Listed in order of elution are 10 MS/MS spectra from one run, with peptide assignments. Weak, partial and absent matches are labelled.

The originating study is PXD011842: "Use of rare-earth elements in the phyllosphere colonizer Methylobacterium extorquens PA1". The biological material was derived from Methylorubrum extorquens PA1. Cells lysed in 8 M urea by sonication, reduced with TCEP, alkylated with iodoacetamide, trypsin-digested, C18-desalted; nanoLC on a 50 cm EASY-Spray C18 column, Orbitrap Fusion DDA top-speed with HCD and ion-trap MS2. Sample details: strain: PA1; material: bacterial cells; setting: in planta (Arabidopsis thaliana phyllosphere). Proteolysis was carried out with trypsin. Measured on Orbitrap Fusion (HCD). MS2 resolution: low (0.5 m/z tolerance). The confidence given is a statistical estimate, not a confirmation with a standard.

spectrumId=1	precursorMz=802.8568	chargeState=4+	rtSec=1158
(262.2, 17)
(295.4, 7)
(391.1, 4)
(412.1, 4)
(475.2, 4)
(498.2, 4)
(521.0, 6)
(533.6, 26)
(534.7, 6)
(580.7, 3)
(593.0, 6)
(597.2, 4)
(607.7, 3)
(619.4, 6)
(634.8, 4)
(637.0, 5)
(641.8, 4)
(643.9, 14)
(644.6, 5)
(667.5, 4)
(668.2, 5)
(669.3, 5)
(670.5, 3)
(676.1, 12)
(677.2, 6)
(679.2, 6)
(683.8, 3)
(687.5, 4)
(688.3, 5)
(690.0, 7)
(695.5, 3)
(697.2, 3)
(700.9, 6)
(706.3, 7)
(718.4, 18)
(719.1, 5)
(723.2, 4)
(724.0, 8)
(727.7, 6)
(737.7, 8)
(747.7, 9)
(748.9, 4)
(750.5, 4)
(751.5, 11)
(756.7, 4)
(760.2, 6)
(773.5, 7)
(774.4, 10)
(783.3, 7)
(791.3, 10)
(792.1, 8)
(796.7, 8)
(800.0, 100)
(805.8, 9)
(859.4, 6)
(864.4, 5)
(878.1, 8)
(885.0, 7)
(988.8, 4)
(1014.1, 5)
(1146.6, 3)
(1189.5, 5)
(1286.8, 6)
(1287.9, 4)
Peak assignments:
y2 +SR	262.2
y5 +NQD	619.4
y11	1189.5
y12 2+ +P	643.9
y15 2+ +GAS	751.5
y16 2+ +P	800.0
y18 2+ +GV	878.1
y21 2+ +GNT	1014.1
b18 2+	805.8
b8-H2O	774.4
b16-H2O 2+ or y23-H2O 3+	718.4
y6 or b17-NH3 2+	747.7
First choice: GDSM(+15.99)KAGEMGGGSGNTGVPGASPAAEGNKNQDSR picked at isotope +1
Chance of being right: 50%
Not ruled out: GDSMKAGEM(+15.99)GGGSGNTGVPGASPAAEGNKNQDSR picked at isotope +1 [35%]
Positional isomers that this scan does not fully resolve.

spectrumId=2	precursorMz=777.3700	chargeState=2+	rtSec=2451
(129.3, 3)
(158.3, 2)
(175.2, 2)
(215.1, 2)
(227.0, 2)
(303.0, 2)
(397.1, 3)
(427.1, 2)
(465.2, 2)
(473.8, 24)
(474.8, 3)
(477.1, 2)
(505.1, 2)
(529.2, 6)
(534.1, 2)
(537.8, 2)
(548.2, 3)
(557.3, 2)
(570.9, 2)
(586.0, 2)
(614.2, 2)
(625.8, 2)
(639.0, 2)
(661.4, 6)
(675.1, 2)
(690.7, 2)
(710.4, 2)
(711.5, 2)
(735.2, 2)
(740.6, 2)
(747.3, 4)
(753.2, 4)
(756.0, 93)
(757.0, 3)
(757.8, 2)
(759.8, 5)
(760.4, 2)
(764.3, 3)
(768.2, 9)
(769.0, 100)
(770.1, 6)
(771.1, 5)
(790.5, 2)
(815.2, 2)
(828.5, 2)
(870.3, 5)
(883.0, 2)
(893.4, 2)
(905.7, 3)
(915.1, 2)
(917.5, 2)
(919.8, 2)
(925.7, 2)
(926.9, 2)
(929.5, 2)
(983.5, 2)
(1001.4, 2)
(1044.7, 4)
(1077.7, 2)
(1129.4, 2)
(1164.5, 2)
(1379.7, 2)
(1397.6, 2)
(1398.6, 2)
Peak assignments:
y1 +R	175.2
y6	548.2
y7 +L	661.4
y9 2+ +RE	473.8
b6	764.3
b7 +E	893.4
b6-NH3	747.3
precursor-H2O 2+	768.2
First choice: (+43.01)-SFSQDRELASSAGR
Chance of being right: 85%
Not ruled out: none in contention
Formula: C62H100N22O25
Mass error: +1.6 ppm
Bonds covered: 5 of 13
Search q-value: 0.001

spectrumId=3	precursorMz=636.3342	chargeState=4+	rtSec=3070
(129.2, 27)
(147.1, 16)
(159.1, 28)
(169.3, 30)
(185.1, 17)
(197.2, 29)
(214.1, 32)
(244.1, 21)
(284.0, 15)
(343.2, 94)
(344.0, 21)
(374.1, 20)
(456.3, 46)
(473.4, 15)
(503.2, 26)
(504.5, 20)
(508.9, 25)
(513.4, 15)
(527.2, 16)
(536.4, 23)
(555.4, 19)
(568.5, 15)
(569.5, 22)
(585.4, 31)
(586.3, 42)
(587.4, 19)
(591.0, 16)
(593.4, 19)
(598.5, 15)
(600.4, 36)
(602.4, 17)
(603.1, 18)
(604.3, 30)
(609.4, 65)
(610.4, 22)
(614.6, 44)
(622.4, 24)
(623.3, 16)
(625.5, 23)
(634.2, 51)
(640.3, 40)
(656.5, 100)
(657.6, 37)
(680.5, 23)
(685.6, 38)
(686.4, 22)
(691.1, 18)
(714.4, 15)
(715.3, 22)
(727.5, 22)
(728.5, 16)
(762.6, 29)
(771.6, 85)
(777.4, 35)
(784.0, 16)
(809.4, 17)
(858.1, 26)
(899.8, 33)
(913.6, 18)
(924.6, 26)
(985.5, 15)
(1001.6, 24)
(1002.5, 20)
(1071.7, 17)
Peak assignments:
y1 +K	147.1
y3 +PV	343.2
y4 +L	456.3
y5 +V	555.4
y6 +T	656.5
y7 +A	727.5
y15 2+	771.6
y22 3+	777.4
b2 +VN	214.1
b5 +WSV	586.3
b6 +K	714.4
b9 +N(+0.98)GD	1001.6
b11 2+ +PS	593.4
y9-H2O	924.6
y15-H2O 2+	762.6
b19-H2O 2+	985.5
Imm-W	159.1
b5 13C	587.4
y6 13C	657.6
First choice: VNWSVKN(+0.98)GDPSKGETNTATVLPVK
Chance of being right: 80%
Not ruled out: none in contention

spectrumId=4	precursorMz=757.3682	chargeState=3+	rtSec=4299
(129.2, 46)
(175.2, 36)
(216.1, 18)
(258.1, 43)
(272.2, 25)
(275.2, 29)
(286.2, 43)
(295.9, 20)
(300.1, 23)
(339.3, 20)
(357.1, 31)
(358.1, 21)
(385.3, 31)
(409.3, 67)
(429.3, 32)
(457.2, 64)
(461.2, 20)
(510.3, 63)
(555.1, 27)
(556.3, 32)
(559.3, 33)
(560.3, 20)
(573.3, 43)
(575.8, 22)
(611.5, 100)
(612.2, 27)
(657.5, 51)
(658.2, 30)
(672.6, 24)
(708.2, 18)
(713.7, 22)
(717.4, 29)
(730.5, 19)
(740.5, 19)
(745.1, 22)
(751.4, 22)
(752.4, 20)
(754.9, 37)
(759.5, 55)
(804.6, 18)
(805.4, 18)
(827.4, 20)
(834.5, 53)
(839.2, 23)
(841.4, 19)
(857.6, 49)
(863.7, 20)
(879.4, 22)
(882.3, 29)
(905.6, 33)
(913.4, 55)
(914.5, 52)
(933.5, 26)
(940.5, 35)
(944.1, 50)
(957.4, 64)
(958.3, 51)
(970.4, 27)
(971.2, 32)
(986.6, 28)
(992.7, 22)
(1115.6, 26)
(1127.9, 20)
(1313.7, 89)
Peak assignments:
y1 +R	175.2
y3 +PH	409.3
y4 +T	510.3
y5 +T	611.5
y7 +VF	857.6
y7 2+	429.3
y8 +E	986.6
y9 +E	1115.6
y11 +PT	1313.7
y11 2+	657.5
y15 2+	863.7
b3 +N(+0.98)GI	286.2
b4 +V	385.3
b7 +C(+57.02)NA	730.5
b9 +NI	957.4
y6-H2O	740.5
b8-NH3	827.4
b9-NH3	940.5
b18-H2O 2+	971.2
a3	258.1
precursor-H2O 3+	751.4
First choice: N(+0.98)GIVC(+57.02)NANIPTEEVFTTPHR
Chance of being right: 98%
Not ruled out: none in contention
Formula: C97H152N28O33S
Mass error: +1.3 ppm
Bonds covered: 12 of 19

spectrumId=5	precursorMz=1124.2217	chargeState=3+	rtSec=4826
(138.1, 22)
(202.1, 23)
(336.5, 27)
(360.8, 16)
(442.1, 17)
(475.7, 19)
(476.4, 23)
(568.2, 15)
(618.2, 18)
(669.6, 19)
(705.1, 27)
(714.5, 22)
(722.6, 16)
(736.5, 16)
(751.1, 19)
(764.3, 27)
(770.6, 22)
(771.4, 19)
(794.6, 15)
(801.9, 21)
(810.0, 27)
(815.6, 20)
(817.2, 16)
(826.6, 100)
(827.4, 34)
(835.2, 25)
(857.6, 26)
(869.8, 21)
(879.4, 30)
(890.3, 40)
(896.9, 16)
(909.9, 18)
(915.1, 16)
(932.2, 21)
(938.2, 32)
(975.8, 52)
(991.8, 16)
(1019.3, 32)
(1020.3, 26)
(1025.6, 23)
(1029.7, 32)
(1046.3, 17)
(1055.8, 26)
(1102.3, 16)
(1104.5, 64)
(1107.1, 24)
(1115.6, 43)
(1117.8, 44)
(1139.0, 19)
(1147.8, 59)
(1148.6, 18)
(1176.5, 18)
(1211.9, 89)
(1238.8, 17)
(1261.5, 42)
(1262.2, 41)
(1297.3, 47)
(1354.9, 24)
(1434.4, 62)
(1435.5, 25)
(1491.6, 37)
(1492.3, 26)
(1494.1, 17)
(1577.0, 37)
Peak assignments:
y6	669.6
y15 2+	826.6
y16 2+ +Q	890.3
y18 2+ +GL	975.8
y19 2+ +S	1019.3
y21 2+ +GI	1104.5
y21 3+	736.5
y22 2+ +S	1147.8
y23 2+ +Q(+0.98)	1211.9
y24 2+ +V	1261.5
y25 2+ +A	1297.3
y26 2+ +D	1354.9
y27 2+ +C(+57.02)	1434.4
y28 2+ +N	1491.6
y30 2+ +GL	1577.0
y17-H2O 2+	938.2
First choice: AM(+15.99)GLNC(+57.02)DAVQ(+0.98)SGISGLQPFSC(+57.02)PLPSPRPLGAR
Chance of being right: 30%
Not ruled out: AM(+15.99)GLNC(+57.02)DAVQSGISGLQ(+0.98)PFSC(+57.02)PLPSPRPLGAR [25%]; AM(+15.99)GLNC(+57.02)DAVQSGISGLQPFSC(+57.02)PLPSPRPLGAR picked at isotope +1 [5%]

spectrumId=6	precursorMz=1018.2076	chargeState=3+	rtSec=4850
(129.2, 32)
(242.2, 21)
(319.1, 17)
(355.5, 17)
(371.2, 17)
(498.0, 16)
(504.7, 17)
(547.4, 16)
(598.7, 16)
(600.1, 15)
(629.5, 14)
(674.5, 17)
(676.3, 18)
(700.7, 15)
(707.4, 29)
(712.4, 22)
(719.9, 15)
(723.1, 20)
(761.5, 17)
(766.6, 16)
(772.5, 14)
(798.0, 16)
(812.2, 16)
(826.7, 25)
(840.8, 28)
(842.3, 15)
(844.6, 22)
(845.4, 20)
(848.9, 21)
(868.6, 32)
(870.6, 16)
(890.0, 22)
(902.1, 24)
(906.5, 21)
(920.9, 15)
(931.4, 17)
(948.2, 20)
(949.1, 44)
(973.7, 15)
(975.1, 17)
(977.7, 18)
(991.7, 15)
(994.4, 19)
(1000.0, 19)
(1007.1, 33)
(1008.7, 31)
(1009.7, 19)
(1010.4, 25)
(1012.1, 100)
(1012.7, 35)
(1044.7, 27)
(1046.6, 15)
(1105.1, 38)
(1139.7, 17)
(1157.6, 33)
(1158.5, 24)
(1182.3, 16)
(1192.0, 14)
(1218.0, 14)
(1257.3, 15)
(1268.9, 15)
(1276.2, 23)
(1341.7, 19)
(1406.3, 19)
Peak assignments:
y3 +ATK	319.1
y6 +QQV	674.5
y8 +GL	844.6
y9 +E	973.7
y10 +A	1044.7
y11 +L	1157.6
y25 2+	1341.7
b2 +LK	242.2
b15 2+	840.8
b17 2+ +SQ	948.2
b20 2+ +LAE	1105.1
y1-H2O	129.2
y11-H2O or y21-H2O 2+	1139.7
precursor-H2O 3+	1012.1
y11 13C	1158.5
First choice: LKQAVSEIYKGDEFASQLAEGLQQVATK picked at isotope +1
Chance of being right: 65%
Not ruled out: LKQ(+0.98)AVSEIYKGDEFASQLAEGLQQVATK [20%]
Either deamidation, or the instrument picked a heavier isotope.

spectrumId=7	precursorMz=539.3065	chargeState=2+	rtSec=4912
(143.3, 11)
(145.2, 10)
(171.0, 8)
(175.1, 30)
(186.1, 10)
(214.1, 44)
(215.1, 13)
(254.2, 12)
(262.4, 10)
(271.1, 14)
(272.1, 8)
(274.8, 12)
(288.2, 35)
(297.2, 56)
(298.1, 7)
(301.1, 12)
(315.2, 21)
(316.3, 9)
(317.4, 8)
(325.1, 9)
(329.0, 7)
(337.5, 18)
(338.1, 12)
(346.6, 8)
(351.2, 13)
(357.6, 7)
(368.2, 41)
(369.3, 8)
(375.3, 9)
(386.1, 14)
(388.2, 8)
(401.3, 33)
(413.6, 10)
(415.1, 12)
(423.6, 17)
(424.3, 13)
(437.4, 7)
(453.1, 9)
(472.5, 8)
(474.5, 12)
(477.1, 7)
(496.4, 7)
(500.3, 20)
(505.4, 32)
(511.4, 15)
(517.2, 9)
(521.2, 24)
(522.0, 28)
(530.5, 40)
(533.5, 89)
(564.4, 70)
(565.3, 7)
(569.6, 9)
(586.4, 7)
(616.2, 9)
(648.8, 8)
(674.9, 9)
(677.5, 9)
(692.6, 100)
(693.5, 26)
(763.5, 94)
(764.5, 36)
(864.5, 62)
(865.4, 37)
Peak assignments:
y1 +R	175.1
y2 +L	288.2
y3 +L	401.3
y4 +Y	564.4
y5 +Q	692.6
y6 +A	763.5
y7 +T	864.5
b2 +(+43.01)-GL	214.1
b3 +T	315.2
b4 +A	386.1
b3-H2O	297.2
b4-H2O	368.2
b5-H2O	496.4
a2	186.1
precursor-H2O 2+	530.5
b4-H2O 13C	369.3
y4 13C	565.3
y5 13C	693.5
y6 13C	764.5
y7 13C	865.4
First choice: (+43.01)-GLTAQYLLR
Chance of being right: 90%
Not ruled out: none in contention
Formula: C48H80N14O14
Mass error: +0.6 ppm
Bonds covered: 7 of 8
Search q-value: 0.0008

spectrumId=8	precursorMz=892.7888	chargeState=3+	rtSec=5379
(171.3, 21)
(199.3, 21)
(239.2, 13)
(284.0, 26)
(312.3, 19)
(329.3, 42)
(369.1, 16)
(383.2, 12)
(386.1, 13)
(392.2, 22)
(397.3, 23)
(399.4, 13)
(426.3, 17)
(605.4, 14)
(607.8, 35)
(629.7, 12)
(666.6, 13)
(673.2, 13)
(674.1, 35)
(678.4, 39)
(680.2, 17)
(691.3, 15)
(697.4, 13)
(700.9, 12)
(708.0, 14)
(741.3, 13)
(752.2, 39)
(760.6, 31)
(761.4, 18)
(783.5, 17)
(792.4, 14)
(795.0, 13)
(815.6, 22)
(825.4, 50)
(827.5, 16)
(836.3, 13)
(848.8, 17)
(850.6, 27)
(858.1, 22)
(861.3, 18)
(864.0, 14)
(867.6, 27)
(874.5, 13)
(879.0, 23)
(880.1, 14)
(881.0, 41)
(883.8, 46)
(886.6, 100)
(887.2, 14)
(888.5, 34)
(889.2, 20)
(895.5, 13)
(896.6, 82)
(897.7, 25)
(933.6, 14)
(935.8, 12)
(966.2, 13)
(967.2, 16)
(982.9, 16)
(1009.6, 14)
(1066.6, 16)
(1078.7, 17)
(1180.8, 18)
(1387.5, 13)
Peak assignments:
y3 +GPR	329.3
y6 +SYV	678.4
y7 +F	825.4
y8 +A	896.6
y9 +L	1009.6
y10 +G	1066.6
y15 2+	760.6
b2 +AV	171.3
b4 +IL	397.3
b7 +GQD	697.4
precursor-H2O 3+	886.6
y8 13C	897.7
First choice: AVILGQDPYPTPGDANGLAFSYVGPR picked at isotope +1
Chance of being right: 90%
Not ruled out: none in contention
Formula: C122H183N31O37
Bonds covered: 10 of 25
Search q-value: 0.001

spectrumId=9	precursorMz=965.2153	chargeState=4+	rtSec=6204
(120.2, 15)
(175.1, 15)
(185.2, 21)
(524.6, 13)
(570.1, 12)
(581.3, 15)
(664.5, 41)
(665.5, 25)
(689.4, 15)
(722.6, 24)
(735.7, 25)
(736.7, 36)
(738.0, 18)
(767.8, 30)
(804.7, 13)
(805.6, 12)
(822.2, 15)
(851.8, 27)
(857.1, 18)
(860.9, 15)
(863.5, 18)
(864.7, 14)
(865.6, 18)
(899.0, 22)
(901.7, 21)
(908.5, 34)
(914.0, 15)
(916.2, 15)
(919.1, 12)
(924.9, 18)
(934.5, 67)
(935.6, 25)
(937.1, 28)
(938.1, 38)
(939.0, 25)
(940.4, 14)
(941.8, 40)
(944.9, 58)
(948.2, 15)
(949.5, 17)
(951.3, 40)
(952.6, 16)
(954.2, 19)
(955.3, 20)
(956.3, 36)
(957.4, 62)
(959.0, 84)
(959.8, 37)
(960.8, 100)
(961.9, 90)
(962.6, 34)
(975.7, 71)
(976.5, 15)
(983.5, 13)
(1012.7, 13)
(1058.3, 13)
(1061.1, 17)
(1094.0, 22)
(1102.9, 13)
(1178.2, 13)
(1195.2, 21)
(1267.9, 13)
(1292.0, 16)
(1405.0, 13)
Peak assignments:
y1 +R	175.1
y5	664.5
y6 +A	735.7
y7 +Q	863.5
y8 +A	934.5
y25 3+	957.4
b6	689.4
b13 2+	738.0
b23 2+	1292.0
b26 3+ +ENV	975.7
b32 3+	1195.2
a2	185.2
y17 2+ or y25-H2O 3+	951.3
precursor-H2O 4+	960.8
Imm-F	120.2
y8 13C	935.6
First choice: LVDTM(+15.99)IKDGLWDAFN(+0.98)GYHMGQTAENVAQAFQLTR
Chance of being right: 45%
Not ruled out: LVDTM(+15.99)IKDGLWDAFNGYHMGQTAENVAQAFQLTR picked at isotope +1 [25%]; LVDTMIKDGLWDAFN(+0.98)GYHM(+15.99)GQTAENVAQAFQLTR [5%]

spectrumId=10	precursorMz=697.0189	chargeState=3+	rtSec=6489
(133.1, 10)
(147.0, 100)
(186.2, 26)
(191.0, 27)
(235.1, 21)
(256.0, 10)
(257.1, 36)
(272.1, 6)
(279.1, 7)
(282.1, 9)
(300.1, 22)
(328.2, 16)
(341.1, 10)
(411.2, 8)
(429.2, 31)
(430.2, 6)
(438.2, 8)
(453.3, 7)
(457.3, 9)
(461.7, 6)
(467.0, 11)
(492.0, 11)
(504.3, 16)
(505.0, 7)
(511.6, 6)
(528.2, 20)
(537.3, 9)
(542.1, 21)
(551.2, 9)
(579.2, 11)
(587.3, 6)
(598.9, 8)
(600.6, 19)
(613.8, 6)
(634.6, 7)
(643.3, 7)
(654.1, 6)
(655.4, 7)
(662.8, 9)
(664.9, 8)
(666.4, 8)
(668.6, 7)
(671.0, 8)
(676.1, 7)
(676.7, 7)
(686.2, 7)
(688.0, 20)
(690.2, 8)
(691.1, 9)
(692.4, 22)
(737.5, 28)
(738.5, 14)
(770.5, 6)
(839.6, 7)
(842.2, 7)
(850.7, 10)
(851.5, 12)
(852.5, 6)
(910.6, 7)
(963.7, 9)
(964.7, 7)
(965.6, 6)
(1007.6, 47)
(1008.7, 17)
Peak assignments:
y5	579.2
y6 +L	692.4
y7 +F	839.6
y8 +A	910.6
y9 +P	1007.6
y9 2+	504.3
b2 +(+43.01)-AA	186.2
b3 +A	257.1
b4 +A	328.2
b5 +E	457.3
b6 +A	528.2
b12 2+	542.1
a5	429.2
y9 13C	1008.7
First choice: (+43.01)-AAAAEAADPSALPAFLMTATR
Chance of being right: 90%
Not ruled out: none in contention
Formula: C90H145N25O30S
Mass error: +1.9 ppm
Bonds covered: 10 of 20
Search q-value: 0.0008